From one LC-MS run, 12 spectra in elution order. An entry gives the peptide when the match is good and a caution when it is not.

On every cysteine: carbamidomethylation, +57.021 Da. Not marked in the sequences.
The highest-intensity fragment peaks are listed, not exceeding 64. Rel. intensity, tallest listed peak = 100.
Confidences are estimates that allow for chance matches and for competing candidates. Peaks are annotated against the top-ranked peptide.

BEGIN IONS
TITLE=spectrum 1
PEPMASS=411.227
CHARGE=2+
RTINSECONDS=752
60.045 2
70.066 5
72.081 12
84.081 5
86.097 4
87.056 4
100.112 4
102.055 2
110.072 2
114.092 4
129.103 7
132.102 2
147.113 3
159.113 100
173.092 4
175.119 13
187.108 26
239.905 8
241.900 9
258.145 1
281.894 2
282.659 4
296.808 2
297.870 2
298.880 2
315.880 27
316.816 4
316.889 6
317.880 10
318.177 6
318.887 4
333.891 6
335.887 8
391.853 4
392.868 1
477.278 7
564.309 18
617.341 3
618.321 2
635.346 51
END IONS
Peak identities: y1 = 175.119; y4 = 477.278; y5 = 564.309; y5++ = 282.659; y6 = 635.346; y6++ = 318.177; b2 = 187.108; b3 = 258.145; y6-H2O = 617.341; y6-NH3 = 618.321; a1 = 60.045; a2 = 159.113; imm. V = 72.081; imm. K-NH3 = 84.081
ID: SVASSSKR
Probability correct: 0.90
Also possible: n/a
PTMs: none | Theoretical neutral mass: 820.4403 Da | Bonds covered: 4 of 7 | Order taken from the database: S1-V2, S5-K7

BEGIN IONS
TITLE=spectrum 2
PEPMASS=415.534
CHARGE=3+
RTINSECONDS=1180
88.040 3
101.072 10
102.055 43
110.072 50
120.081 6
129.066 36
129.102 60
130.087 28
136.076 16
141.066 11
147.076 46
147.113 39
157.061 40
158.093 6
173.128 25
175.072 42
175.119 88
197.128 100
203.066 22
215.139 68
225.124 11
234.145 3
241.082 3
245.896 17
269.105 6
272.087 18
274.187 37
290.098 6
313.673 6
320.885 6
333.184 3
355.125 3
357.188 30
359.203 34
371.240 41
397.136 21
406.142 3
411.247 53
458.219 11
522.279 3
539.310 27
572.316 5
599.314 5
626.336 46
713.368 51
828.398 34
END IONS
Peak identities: y1 = 175.119; y2 = 274.187; y3 = 411.247; y4 = 539.310; y5 = 626.336; y5++ = 313.673; y6 = 713.368; y6++ = 357.188; y7 = 828.398; y8++ = 458.219; y1-NH3 = 158.093; y4-NH3 = 522.279; b2-H2O = 225.124; a1 = 102.055; a2 = 215.139; internal-SS-CO = 147.076; internal-SS-H2O = 157.061; internal-SS = 175.072; internal-SD = 203.066; internal-SSD-H2O = 272.087; internal-SSD = 290.098; imm. D = 88.040; imm. Q = 101.072; imm. H = 110.072
ID: ELSSDSSQHVR
Probability correct: 0.99
Also possible: n/a
PTMs: none | Theoretical neutral mass: 1243.5793 Da | Bonds covered: 8 of 10 | Order taken from the database: E1-S3

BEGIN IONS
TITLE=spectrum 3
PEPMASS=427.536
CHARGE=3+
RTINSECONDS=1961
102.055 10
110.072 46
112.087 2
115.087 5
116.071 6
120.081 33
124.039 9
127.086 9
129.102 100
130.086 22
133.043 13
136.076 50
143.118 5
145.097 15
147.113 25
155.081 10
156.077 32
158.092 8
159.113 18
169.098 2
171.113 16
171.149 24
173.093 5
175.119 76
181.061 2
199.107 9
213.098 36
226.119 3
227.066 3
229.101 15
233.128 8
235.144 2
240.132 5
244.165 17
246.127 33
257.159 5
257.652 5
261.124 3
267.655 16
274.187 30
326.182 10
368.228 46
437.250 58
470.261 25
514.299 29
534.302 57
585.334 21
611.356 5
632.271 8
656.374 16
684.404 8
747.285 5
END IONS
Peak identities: y1 = 175.119; y2 = 274.187; y3 = 437.250; y4 = 534.302; y4++ = 267.655; b5 = 632.271; y1-NH3 = 158.092; y2-NH3 = 257.159; a1 = 133.043; a2 = 246.127; imm. R-NH3 = 112.087; imm. Y = 136.076
ID: CLKDDDPYVR
Probability correct: 0.99
Also possible: n/a
PTMs: only the fixed ones | Theoretical neutral mass: 1279.5867 Da | Bonds covered: 5 of 9 | Order taken from the database: C1-D5

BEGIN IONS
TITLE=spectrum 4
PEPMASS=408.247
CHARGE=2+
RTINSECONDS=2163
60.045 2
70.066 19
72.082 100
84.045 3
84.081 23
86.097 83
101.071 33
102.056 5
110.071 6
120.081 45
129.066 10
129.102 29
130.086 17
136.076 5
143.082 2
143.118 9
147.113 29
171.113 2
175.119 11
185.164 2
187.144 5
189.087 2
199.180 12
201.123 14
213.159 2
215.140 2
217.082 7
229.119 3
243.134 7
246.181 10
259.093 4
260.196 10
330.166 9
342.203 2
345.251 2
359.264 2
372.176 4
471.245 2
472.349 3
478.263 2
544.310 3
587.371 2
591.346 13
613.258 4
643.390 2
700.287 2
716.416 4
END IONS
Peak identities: y1 = 147.113; y2 = 246.181; y3 = 345.251; y5 = 587.371; y6 = 716.416; b2 = 229.119; b4 = 471.245; y1-H2O = 129.102; y1-NH3 = 130.086; a2 = 201.123; a3 = 330.166; internal-LV-CO = 185.164; internal-LV = 213.159; internal-EL-CO = 215.140; internal-EL = 243.134; internal-EE = 259.093; internal-ELV = 342.203; internal-EEL = 372.176; imm. V = 72.082; imm. E-H2O = 84.045; imm. K-NH3 = 84.081; imm. L/I = 86.097; imm. E = 102.056
ID: VEELVVK
Probability correct: 0.35
Also possible: VEDLVIK, probability 0.25

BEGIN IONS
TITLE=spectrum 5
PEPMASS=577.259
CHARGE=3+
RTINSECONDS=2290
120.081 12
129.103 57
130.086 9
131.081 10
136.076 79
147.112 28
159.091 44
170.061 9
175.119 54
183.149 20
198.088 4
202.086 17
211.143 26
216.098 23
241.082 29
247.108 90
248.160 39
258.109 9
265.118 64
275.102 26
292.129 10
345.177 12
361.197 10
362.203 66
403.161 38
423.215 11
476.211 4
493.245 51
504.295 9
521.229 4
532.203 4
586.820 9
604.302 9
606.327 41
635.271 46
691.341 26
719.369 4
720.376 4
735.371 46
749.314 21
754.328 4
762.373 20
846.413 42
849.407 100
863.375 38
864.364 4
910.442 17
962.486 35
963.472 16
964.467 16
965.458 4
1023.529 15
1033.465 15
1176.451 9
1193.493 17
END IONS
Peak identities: y1 = 175.119; y2 = 361.197; y3 = 521.229; y5 = 635.271; y6 = 749.314; y9 = 1033.465; y10 = 1193.493; b3 = 216.098; b8 = 754.328; b3-H2O = 198.088; b9-H2O = 849.407; a2 = 131.081; imm. W = 159.091
ID: ASGALHCGINNGGCWR
Probability correct: 0.99
Also possible: n/a
PTMs: only the fixed ones | Theoretical neutral mass: 1728.7573 Da | Bonds covered: 9 of 15 | Order taken from the database: A1-G3, A4-H6, I9-N10

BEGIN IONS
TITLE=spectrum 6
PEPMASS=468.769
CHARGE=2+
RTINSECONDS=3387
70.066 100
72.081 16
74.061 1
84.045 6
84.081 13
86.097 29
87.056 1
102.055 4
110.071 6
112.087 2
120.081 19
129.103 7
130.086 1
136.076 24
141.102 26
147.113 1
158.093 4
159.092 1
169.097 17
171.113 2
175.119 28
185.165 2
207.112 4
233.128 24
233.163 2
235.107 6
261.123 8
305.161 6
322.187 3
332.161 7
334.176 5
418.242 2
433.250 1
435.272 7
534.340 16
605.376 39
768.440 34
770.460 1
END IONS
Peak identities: y1 = 175.119; y2 = 322.187; y3 = 435.272; y4 = 534.340; y5 = 605.376; y6 = 768.440; y7++ = 433.250; b2 = 169.097; b3 = 332.161; y1-NH3 = 158.093; y2-NH3 = 305.161; y3-NH3 = 418.242; a2 = 141.102; internal-AV = 171.113; internal-YA-CO = 207.112; internal-PY-CO = 233.128; internal-YA = 235.107; internal-PY = 261.123; internal-YAV = 334.176; imm. P = 70.066; imm. V = 72.081; imm. L/I = 86.097; imm. R-NH3 = 112.087; imm. F = 120.081; imm. Y = 136.076
ID: APYAVIFR
Probability correct: 0.99
Also possible: n/a
PTMs: none | Theoretical neutral mass: 935.5229 Da | Bonds covered: 7 of 7 | Source protein: Probable metal-nicotianamine transporter YSL6 (YSL6, Q6R3K6) | Position in protein: 541-548 | Order taken from the database: none

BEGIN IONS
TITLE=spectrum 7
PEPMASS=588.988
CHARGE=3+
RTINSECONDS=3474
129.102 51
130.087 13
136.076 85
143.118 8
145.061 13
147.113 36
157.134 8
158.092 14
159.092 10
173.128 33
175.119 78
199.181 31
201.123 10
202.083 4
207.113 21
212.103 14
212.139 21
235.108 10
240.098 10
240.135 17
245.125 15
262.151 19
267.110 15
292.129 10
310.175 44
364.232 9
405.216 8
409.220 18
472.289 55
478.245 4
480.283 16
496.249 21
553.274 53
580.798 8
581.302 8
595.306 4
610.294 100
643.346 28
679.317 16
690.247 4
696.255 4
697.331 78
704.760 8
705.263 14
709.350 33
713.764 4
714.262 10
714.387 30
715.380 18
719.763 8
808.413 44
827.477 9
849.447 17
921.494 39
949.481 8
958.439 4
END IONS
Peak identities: y1 = 147.113; y2 = 310.175; y4 = 480.283; y5 = 643.346; y6 = 714.387; y7 = 827.477; b3 = 364.232; y1-H2O = 129.102; y1-NH3 = 130.087; b8-H2O = 849.447; a2 = 199.181; internal-AYG = 292.129; internal-LAYG = 405.216; imm. Y = 136.076
ID: LIHETTATALAYGIYK
Probability correct: 0.90
Also possible: n/a
PTMs: none | Theoretical neutral mass: 1763.9458 Da | Bonds covered: 7 of 15 | Order taken from the database: L1-H3, E4-A9, G13-I14

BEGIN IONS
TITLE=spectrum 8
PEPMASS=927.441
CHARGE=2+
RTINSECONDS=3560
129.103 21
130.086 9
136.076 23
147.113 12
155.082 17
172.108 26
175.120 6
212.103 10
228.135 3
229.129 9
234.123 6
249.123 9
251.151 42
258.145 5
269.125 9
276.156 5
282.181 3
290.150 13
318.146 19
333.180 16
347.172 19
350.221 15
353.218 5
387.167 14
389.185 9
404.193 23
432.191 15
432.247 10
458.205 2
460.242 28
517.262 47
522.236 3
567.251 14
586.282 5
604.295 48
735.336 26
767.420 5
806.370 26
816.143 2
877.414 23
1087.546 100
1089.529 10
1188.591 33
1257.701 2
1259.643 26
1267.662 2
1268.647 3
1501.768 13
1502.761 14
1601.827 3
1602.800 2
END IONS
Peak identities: y1 = 147.113; y2 = 276.156; y4 = 460.242; y5 = 517.262; y6 = 604.295; y7 = 735.336; y8 = 806.370; y9 = 877.414; y11 = 1087.546; y12 = 1188.591; y13 = 1259.643; b5 = 432.191; y1-H2O = 129.103; y1-NH3 = 130.086; y2-H2O = 258.145; y6-H2O = 586.282; a5 = 404.193; internal-GP = 155.082; internal-GGP = 212.103; internal-GGPG = 269.125; internal-PLA = 282.181; internal-PGY = 318.146; internal-PLAA = 353.218; internal-PGYA = 389.185; imm. Y = 136.076
ID: YGGPGYATPLAAMSGPSEK
Probability correct: 0.99
Also possible: n/a
PTMs: none | Theoretical neutral mass: 1852.8665 Da | Bonds covered: 12 of 18 | Order taken from the database: Y1-G5, P9-L10, P16-S17

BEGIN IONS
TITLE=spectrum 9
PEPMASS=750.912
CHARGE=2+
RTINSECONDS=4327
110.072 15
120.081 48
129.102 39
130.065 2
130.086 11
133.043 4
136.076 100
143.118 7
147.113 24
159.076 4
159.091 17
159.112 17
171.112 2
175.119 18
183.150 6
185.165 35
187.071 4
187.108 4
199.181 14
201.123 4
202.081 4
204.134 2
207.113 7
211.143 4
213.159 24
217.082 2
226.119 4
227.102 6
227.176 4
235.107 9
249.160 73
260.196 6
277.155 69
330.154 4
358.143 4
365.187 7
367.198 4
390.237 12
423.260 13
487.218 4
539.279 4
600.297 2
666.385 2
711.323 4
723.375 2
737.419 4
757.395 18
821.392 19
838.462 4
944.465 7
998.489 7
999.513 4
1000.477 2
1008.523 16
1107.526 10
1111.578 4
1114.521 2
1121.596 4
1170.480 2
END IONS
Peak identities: y1 = 147.113; y2 = 260.196; y3 = 423.260; y6 = 666.385; y7 = 737.419; y8 = 838.462; y9 = 998.489; y10 = 1111.578; b2 = 277.155; b3 = 390.237; y1-H2O = 129.102; y1-NH3 = 130.086; a2 = 249.160; internal-SV-CO = 159.112; internal-SV = 187.108; internal-LL-CO = 199.181; internal-LL = 227.176; imm. C(cam) = 133.043; imm. Y = 136.076
ID: LYLLCTAGSVYIK
Probability correct: 0.99
Also possible: n/a
PTMs: only the fixed ones | Theoretical neutral mass: 1499.8058 Da | Bonds covered: 9 of 12 | Order taken from the database: L1-Y2, G8-V10

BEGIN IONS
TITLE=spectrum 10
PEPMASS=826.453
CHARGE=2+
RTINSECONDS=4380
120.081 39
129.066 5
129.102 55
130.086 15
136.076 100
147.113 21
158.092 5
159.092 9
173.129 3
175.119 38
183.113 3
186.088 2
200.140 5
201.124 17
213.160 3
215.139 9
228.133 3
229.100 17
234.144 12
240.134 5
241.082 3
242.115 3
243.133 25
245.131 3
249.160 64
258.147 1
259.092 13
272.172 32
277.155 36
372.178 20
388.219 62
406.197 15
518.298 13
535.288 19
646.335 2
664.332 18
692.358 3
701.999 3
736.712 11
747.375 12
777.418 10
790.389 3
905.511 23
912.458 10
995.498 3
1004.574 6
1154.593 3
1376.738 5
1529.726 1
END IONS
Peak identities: y1 = 147.113; y2 = 234.144; y4 = 388.219; y5 = 535.288; y6 = 664.332; y7 = 777.418; y8 = 905.511; y9 = 1004.574; b2 = 277.155; b3 = 406.197; y1-H2O = 129.102; y1-NH3 = 130.086; a2 = 249.160; internal-LV = 213.160; internal-LE-CO = 215.139; internal-EE-H2O = 241.082; internal-PGS = 242.115; internal-LE = 243.133; internal-FP = 245.131; internal-EE = 259.092; internal-LEE = 372.178; internal-KIEF = 518.298; imm. F = 120.081; imm. Y = 136.076
ID: YLEELVKIEFPGSK
Probability correct: 0.99
Also possible: n/a
PTMs: none | Theoretical neutral mass: 1650.8869 Da | Bonds covered: 10 of 13 | Order taken from the database: Y1-L2, E4-L5, P11-G12

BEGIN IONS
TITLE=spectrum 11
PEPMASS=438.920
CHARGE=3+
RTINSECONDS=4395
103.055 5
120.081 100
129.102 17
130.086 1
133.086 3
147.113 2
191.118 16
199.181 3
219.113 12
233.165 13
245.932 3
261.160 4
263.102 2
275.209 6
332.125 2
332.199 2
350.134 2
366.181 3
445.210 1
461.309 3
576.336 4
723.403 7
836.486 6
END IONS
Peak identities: y1 = 147.113; y2 = 275.209; y4 = 461.309; y5 = 576.336; y6 = 723.403; y7 = 836.486; b2 = 219.113; b3 = 366.181; y1-H2O = 129.102; y1-NH3 = 130.086; a2 = 191.118; internal-FI-CO = 233.165; internal-FI = 261.160; internal-FD = 263.102; internal-FDS-H2O = 332.125; internal-AFI = 332.199; internal-FDS = 350.134; imm. F = 120.081
ID: FAFILFDSVKK
Probability correct: 0.99
Also possible: n/a
PTMs: none | Theoretical neutral mass: 1313.7384 Da | Bonds covered: 8 of 10 | Order taken from the database: F1-A2, S8-V9

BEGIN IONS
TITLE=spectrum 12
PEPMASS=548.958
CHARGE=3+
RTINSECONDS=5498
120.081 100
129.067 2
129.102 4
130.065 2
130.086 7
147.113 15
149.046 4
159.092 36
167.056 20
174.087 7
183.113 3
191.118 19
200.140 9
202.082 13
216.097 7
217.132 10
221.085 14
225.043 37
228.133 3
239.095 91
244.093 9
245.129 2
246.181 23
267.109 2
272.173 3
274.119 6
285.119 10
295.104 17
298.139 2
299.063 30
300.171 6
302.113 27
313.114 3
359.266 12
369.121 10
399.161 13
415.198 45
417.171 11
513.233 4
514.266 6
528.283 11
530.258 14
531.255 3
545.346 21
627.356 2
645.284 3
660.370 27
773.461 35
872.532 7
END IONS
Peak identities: y1 = 147.113; y2 = 246.181; y3 = 359.266; y4 = 545.346; y5 = 660.370; y6 = 773.461; y7 = 872.532; b2 = 202.082; b4 = 417.171; b5 = 530.258; b6 = 645.284; y1-H2O = 129.102; y1-NH3 = 130.086; b3-H2O = 285.119; b4-H2O = 399.161; b5-NH3 = 513.233; a2 = 174.087; internal-IDW = 415.198; internal-VIDW = 514.266; internal-IDWL = 528.283; imm. W = 159.092
ID: NSTNIDQVIDWLVK
Probability correct: 0.99
Also possible: n/a
PTMs: none | Theoretical neutral mass: 1643.8519 Da | Bonds covered: 11 of 13 | Order taken from the database: N1-S2, T3-N4

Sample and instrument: Biological source: Arabidopsis thaliana. Sample details: strain: Col-0; material: roots; treatment: naphthyl acetic acid; dose: 5 µM; time: 3 days after treatment (17 days growth); medium: 0.3x Murashige and Skoog, 1% sucrose, liquid; extract: anti-GFP co-immunoprecipitation of crosslinked microsomes. Peptides were produced with trypsin as the protease. MS instrument: Q Exactive.